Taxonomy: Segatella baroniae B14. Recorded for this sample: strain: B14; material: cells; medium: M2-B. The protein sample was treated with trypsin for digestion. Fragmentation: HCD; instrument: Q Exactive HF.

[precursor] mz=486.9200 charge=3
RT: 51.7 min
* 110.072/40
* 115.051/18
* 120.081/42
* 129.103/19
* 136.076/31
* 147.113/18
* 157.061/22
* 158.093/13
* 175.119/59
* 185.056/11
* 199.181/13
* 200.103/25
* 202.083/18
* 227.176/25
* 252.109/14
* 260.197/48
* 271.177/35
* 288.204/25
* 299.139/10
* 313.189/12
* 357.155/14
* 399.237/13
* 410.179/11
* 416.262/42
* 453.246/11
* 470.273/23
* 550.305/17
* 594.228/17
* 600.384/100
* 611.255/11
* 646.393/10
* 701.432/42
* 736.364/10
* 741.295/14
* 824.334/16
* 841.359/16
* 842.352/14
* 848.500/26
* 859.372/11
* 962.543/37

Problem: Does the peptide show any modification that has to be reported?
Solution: No modification to report.

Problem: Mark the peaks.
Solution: 175.119 y1 +R; 288.204 y2 +L; 416.262 y3 +Q; 600.384 y5 +IA; 701.432 y6 +T; 848.500 y7 +F; 962.543 y8 +N; 550.305 y9 2+ +H; 202.083 b2 +SN; 611.255 b6; 859.372 b8 +FT; 158.093 y1-NH3; 271.177 y2-NH3; 399.237 y3-NH3; 470.273 y4-NH3; 185.056 b2-NH3; 594.228 b6-NH3; 741.295 b7-NH3; 841.359 b8-H2O; 842.352 b8-NH3; 200.103 internal-AQ; 252.109 internal-HN; 313.189 internal-IAQ; 410.179 internal-NGTH; 110.072 imm H; 120.081 imm F

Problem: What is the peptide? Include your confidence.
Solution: SNGTHNFTIAQLR (secure, 99%)

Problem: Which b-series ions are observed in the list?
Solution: b2, b6 and b8.

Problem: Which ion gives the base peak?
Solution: For m/z 600.384, the assignment is y5: the last 5 residues (IAQLR), charge 1+.

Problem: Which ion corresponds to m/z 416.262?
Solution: m/z 416.262 is y3: the last 3 residues (QLR), charge 1+.